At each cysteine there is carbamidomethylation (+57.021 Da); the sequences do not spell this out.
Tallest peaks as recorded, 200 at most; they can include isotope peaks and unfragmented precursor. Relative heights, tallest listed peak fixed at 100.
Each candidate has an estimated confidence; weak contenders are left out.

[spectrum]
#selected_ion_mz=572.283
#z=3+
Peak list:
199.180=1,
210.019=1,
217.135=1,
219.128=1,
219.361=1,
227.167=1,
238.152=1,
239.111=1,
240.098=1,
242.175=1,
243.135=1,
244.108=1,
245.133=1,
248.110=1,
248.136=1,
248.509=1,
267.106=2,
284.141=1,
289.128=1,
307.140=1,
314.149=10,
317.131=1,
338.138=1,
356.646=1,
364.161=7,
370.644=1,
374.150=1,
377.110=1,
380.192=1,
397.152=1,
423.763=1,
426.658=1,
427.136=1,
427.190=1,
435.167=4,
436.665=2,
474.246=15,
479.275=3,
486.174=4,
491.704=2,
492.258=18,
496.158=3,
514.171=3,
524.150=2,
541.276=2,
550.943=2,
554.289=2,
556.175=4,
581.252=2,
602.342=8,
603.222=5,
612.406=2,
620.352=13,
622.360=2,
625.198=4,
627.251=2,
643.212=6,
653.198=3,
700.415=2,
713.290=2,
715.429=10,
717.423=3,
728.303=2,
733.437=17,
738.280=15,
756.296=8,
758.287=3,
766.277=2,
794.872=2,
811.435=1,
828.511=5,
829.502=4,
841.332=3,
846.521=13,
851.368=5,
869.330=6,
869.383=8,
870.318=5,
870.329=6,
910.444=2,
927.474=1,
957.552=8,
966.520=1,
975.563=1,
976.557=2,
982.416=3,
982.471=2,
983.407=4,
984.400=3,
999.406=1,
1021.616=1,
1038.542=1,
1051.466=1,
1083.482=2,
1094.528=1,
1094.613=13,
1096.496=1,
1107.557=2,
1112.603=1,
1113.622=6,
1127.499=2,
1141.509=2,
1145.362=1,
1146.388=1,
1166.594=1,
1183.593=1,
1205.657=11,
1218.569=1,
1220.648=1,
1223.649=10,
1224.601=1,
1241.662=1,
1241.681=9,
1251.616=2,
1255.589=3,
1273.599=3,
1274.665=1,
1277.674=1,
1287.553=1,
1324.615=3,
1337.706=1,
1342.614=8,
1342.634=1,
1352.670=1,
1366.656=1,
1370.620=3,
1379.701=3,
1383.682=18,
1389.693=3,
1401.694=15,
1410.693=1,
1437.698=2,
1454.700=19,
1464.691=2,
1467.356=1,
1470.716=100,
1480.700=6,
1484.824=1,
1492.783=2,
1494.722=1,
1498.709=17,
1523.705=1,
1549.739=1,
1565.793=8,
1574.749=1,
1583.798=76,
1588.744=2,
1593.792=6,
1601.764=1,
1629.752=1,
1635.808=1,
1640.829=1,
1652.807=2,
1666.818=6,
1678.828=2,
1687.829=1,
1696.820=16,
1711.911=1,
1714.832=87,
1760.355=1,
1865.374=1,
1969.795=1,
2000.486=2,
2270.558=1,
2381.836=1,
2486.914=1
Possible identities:
  MLSCEHE[Dehydrated]LLKKGCK - 85%
PTMs: dehydration on E7
Chemical formula: C72H123N21O21S3
Calculated mass: 1713.8365 Da
Share of listed intensity explained: 57%
Bonds covered: 12 of 13
Protein's organism: Mus musculus
Measured neutral mass: 1713.827 Da
Order not shown by the fragments: C13-K14
Marked peaks: 1470.716: y12, 1714.832: parent, 1583.798: y13, 1383.682: y11, 492.258: y4, 733.437: y6, 474.246: y4-18, 1094.613: y9, 846.521: y7, 620.352: y5, 314.149: b3-18, 1223.649: y10, 1565.793: y13-18, 957.552: y8, 364.161: y3, 870.329: b7 iso1, 869.330: b7, 603.222: b5-18, 435.167: b7^2+, 829.502: y7-17, 841.332: a7, 514.171: int(SCEH), 982.416: b8, 479.275: y8^2+, 758.287: b6, 491.704: b8^2+, 267.106: int(EH), 307.140: y2, 423.763: y7^2+, 377.110: int(SCE), 1366.656: y11-17, 427.136: int(CEH), 370.644: b6-18^2+, 245.133: b2, 217.135: a2, 239.111: int(EH-28)

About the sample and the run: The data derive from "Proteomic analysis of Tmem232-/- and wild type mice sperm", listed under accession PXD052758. The sample derives from Mus musculus. Conditions of this sample: material: sperm from caudal epididymis; time: 8 weeks old; multiplexed genotypes: Tmem232 knockout and wild type. Cleavage enzyme: trypsin. Instrument: timsTOF Pro. Fragment peaks have been charge-reduced to 1+ wherever their charge could be determined.